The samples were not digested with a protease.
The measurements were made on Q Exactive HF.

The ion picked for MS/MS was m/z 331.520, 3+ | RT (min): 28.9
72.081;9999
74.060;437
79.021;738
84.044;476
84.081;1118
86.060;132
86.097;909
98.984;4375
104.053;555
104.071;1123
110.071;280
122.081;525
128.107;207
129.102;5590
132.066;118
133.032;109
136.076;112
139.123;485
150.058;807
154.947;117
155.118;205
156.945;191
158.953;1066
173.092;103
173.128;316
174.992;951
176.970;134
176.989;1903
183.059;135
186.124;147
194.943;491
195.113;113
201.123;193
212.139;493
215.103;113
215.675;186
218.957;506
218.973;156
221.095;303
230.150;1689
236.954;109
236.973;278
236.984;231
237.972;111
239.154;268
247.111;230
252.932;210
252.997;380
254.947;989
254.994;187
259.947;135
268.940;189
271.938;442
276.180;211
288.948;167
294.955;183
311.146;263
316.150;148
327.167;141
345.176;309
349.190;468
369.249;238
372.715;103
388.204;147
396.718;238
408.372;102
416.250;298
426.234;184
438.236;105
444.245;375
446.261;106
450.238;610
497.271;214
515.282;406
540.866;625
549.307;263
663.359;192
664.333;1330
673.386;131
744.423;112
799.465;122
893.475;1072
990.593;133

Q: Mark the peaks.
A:
| m/z | ion |
|---|---|
| 72.081 | imm V |
| 74.060 | imm T |
| 84.081 | imm K-17 |
| 104.053 | imm M |
| 150.058 | y1 |
| 173.128 | a2 |
| 201.123 | b2 |
| 221.095 | y2 |
| 316.150 | internal DVT |
| 327.167 | internal TKD-18 |
| 345.176 | internal TKD |
| 349.190 | y3 |
| 388.204 | y7-17^2+ |
| 396.718 | y7^2+ |
| 416.250 | a4 |
| 426.234 | b4-18 |
| 438.236 | y8-18^2+ |
| 444.245 | b4 |
| 450.238 | y4 |
| 549.307 | y5 |
| 664.333 | y6 |
| 893.475 | y8 |

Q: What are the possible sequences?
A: VTKDVTKAM, 0.99